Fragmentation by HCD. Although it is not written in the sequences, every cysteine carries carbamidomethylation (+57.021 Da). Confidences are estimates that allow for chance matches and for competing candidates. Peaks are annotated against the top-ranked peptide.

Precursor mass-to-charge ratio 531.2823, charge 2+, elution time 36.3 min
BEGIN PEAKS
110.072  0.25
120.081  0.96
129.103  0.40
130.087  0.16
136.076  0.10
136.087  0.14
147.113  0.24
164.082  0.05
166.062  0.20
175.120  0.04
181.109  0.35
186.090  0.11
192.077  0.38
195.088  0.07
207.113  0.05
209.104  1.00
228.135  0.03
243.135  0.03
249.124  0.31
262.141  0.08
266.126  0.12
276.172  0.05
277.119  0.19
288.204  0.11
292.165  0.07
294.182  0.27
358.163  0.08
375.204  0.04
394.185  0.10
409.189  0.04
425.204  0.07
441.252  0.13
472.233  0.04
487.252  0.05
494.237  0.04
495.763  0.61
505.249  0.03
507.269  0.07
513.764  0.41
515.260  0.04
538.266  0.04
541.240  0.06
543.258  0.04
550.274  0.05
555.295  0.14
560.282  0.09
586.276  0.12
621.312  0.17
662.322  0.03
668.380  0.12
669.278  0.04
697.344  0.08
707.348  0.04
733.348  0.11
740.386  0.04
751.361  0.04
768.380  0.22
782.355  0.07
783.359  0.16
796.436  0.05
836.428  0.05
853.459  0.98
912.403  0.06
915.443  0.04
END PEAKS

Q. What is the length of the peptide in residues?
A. The peptide is 9 residues long.

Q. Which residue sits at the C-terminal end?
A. Residue: lysine (K).

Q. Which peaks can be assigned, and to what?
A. 147.11 y1; 294.18 y2; 441.25 y3; 555.30 y4; 668.38 y5; 796.44 y6; 853.46 y7; 495.76 y8 2+; 209.10 b2; 266.13 b3; 394.19 b4; 507.27 b5; 621.31 b6; 768.38 b7; 915.44 b8; 129.10 y1-H2O; 130.09 y1-NH3; 276.17 y2-H2O; 538.27 y4-NH3; 836.43 y7-NH3; 487.25 y8-NH3 2+; 751.36 b7-NH3; 181.11 a2; 740.39 a7; 186.09 int. GQ; 195.09 int. HG; 228.14 int. IN; 375.20 int. INF; 409.19 int. NFF; 110.07 imm H; 120.08 imm F

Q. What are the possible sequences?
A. AHGQINFFK
Confidence: 0.99

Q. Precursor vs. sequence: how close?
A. m/z calculated: 531.2800. Resulting error: +4.4 ppm.

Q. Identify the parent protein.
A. DCC-interacting protein 13-beta (APPL2, Q8NEU8), residues 204 to 212.

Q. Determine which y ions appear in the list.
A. y1, y2, y3, y4, y5, y6, y7 and y8.